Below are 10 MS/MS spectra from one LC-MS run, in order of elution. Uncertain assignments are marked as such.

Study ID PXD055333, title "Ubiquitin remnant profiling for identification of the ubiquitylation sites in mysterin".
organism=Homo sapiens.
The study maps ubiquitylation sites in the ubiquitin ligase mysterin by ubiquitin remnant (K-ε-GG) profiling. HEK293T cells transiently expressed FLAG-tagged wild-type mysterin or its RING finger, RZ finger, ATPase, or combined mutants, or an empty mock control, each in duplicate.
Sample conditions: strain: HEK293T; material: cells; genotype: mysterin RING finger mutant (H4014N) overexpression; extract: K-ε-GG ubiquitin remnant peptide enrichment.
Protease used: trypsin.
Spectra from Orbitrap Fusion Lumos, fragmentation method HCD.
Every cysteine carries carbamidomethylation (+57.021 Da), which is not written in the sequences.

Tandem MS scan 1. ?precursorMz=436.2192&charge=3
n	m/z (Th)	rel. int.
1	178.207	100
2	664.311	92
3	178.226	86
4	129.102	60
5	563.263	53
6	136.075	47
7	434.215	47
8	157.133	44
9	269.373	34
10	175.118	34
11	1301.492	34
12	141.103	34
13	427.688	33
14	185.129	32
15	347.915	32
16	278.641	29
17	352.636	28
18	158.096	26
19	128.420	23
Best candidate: LASEK[+114.0429]TEMQR
Confidence: 99%
Other contenders: nothing close
What each peak is:
mz,ion
175.118,y1
434.215,y3
563.263,y4
664.311,y5
185.129,b2
157.133,a2

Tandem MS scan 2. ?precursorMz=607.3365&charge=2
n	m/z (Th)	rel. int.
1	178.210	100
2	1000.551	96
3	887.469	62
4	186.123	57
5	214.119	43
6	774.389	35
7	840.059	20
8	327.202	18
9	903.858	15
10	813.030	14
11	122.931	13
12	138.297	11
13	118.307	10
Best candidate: NVLLDK[+114.0429]QNR
Confidence: 90%
Other contenders: nothing close
What each peak is:
mz,ion
774.389,y5
887.469,y6
1000.551,y7
214.119,b2
327.202,b3
186.123,a2

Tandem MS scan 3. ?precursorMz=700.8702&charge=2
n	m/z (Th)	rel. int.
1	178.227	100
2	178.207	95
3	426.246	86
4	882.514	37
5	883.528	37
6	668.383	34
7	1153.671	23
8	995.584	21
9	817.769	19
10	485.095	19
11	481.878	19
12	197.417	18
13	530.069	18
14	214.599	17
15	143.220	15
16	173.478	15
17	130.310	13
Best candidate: SCGTLTLK[+114.0429]PPGR
Confidence: 90%
Other contenders: nothing close
What each peak is:
mz,ion
426.246,y4
668.383,y5
882.514,y7
995.584,y8
1153.671,y10

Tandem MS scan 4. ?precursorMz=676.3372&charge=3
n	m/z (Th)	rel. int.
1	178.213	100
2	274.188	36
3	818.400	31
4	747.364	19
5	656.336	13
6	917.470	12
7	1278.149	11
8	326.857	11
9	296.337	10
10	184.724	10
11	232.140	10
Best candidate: GNTFVHDPK[+114.0429]VAQETDVR
Confidence: 90%
Other contenders: nothing close
What each peak is:
mz,ion
274.188,y2
747.364,y6
818.400,y7
917.470,y8

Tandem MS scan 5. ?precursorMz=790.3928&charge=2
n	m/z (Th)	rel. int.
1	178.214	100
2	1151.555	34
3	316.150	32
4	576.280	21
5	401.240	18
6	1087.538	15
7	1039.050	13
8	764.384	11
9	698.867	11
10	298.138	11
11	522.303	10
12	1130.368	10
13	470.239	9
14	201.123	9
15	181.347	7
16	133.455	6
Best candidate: LSDIPEGK[+114.0429]NM[+15.9949]AFK
Confidence: 80%
Other contenders: LSDIPEGKNM[+15.9949]AFK[+114.0429] - 10%
What each peak is (top candidate):
mz,ion
1151.555,y9
576.280,y9²⁺
201.123,b2
316.150,b3
298.138,b3-H2O

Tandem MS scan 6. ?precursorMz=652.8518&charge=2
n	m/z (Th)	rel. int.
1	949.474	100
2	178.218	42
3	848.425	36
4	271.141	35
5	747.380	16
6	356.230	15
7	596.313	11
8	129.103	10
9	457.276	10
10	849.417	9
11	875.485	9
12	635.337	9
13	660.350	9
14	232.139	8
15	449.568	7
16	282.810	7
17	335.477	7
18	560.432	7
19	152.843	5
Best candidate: LK[+114.0429]TTSWELGR
Confidence: 99%
Other contenders: nothing close
What each peak is:
mz,ion
232.139,y2
660.350,y5
747.380,y6
848.425,y7
949.474,y8
596.313,y9²⁺
356.230,b2
457.276,b3

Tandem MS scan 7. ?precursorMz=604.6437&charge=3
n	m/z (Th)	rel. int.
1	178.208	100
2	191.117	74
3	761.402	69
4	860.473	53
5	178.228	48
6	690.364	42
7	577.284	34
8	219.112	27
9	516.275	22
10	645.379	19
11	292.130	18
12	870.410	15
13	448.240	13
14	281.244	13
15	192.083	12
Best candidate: AFVDNYK[+114.0429]VALETAEK
Confidence: 90%
Other contenders: nothing close
What each peak is:
mz,ion
448.240,y4
577.284,y5
690.364,y6
761.402,y7
860.473,y8
219.112,b2
191.117,a2

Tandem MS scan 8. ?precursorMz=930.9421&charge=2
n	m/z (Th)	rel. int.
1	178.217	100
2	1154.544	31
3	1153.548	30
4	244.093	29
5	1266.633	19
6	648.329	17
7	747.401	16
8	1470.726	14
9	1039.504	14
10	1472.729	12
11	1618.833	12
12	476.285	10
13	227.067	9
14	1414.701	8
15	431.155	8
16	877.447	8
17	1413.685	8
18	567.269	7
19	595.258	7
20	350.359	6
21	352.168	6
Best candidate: DQFGFINYEVGDSK[+114.0429]K
Confidence: 95%
Other contenders: nothing close
What each peak is:
mz,ion
476.285,y3
648.329,y5
747.401,y6
1039.504,y8
1153.548,y9
1266.633,y10
1413.685,y11
1470.726,y12
244.093,b2
595.258,b5
227.067,b2-NH3
431.155,b4-NH3
352.168,FGF internal
1154.544,y9 iso1

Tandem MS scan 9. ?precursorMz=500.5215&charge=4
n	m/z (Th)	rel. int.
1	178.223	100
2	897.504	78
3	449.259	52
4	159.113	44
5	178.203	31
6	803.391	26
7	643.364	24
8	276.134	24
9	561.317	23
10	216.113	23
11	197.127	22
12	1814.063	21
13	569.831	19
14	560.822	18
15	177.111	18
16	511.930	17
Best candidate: SVGWGNIFQLPFK[+114.0429]HVR
Confidence: 60%
Other contenders: anything else - 40%
What each peak is:
mz,ion
897.504,y6
449.259,y6²⁺
569.831,y8²⁺
643.364,y9²⁺
561.317,y8-NH3²⁺
159.113,a2
276.134,FQ internal

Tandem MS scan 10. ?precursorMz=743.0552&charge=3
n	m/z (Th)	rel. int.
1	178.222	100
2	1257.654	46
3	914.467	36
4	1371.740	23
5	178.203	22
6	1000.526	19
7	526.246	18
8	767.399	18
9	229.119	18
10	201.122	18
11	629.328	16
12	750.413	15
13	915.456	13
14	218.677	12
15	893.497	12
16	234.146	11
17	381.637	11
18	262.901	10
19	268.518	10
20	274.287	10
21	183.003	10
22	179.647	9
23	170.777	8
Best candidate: LDSEGIELITK[+114.0429]FLQYESK
Confidence: 90%
Other contenders: nothing close
What each peak is:
mz,ion
234.146,y2
526.246,y4
767.399,y6
914.467,y7
1257.654,y9
629.328,y9²⁺
229.119,b2
201.122,a2